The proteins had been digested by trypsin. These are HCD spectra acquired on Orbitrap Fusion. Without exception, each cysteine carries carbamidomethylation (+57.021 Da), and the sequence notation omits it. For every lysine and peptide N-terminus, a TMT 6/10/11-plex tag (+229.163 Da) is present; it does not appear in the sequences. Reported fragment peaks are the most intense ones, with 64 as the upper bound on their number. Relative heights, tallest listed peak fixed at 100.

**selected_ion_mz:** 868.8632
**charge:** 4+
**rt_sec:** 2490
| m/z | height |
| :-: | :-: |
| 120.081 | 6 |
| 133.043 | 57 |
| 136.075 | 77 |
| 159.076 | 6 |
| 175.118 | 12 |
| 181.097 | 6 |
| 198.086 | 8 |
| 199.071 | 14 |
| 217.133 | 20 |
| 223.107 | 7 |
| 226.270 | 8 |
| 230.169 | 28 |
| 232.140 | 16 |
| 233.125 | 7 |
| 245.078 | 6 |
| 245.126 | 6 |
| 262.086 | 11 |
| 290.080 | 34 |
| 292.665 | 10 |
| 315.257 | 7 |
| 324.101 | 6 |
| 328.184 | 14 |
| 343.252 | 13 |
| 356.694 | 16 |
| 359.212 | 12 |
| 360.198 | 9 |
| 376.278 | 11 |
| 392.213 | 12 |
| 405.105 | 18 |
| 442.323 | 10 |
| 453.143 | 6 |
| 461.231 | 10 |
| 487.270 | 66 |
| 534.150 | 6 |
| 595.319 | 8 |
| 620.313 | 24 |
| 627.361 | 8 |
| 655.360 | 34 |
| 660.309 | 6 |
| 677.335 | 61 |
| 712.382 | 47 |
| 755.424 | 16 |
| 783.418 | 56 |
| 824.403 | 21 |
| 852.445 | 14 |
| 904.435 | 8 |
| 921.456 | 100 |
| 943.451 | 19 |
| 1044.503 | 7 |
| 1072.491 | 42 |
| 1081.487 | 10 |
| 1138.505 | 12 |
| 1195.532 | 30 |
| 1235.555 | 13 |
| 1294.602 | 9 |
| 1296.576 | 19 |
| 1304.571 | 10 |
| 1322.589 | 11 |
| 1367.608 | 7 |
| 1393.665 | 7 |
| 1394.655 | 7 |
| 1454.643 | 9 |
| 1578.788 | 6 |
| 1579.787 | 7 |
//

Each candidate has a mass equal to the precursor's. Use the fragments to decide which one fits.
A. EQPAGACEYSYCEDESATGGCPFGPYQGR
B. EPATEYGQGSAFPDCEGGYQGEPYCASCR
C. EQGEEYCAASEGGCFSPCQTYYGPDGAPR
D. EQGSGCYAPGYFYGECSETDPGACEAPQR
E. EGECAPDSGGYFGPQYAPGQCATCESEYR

(A)

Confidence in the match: high
What each peak is: imm. F 120.081, imm. C(cam) 133.043, imm. Y 136.075, internal SA 159.076, y1 175.118, internal PF-CO 217.133, cleaved tag 230.169, y2 232.140, internal ED 245.078, internal PF 245.126, internal CE-CO 262.086, internal CE 290.080, internal YC 324.101, b1 359.212, y3 360.198, internal CED 405.105, internal CEY 453.143, y8^2+ 461.231, b2 487.270, internal CEDE 534.150, y5 620.313, a4 627.361, b4 655.360, y6-NH3 660.309, y6 677.335, b5 712.382, a6 755.424, b6 783.418, y7 824.403, y8-NH3 904.435, y8 921.456, b7 943.451, a8 1044.503, b8 1072.491, y9 1081.487, y10 1138.505, y11 1195.532, b9 1235.555, y12 1296.576, b10-H2O 1304.571, b10 1322.589, y13 1367.608, y14 1454.643